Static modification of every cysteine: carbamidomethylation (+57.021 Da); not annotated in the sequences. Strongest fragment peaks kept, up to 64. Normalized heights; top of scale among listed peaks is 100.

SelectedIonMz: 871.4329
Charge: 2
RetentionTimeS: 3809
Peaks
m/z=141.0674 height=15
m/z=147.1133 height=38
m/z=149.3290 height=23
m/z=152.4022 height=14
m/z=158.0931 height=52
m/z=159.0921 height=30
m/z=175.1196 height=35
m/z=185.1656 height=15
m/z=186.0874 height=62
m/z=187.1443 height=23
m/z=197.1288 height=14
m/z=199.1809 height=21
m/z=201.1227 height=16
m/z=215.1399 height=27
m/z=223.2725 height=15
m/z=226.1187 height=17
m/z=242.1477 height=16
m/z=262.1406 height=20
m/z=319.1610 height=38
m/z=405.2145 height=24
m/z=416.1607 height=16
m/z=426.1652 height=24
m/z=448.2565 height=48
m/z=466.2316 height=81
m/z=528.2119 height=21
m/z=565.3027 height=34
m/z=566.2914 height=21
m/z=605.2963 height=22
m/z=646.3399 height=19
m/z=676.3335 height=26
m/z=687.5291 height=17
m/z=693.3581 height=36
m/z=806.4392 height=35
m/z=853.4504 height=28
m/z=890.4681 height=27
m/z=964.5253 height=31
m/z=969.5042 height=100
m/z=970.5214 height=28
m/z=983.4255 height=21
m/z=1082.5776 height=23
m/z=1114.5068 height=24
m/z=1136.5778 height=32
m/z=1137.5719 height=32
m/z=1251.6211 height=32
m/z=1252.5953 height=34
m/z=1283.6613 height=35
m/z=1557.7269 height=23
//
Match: NAGTDSNIYLQVFGDK, 0.90
Chemical formula: C76H116N20O27
Matched peaks: 147.11 y1 +K; 262.14 y2 +D; 319.16 y3 +G; 466.23 y4 +F; 565.30 y5 +V; 693.36 y6 +Q; 806.44 y7 +L; 969.50 y8 +Y; 1082.58 y9 +I; 1283.66 y11 +SN; 186.09 b2 +NA; 676.33 y6-NH3; 528.21 b6-H2O; 158.09 a2; 242.15 internal LQ; 405.21 internal YLQ

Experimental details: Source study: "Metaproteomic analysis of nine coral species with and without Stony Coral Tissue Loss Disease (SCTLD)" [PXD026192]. Sample details: organism: Diploria labyrinthiformis; material: coral nubbin (tissue with skeleton). Digestion: trypsin. The instrument in this experiment was Orbitrap Fusion Lumos.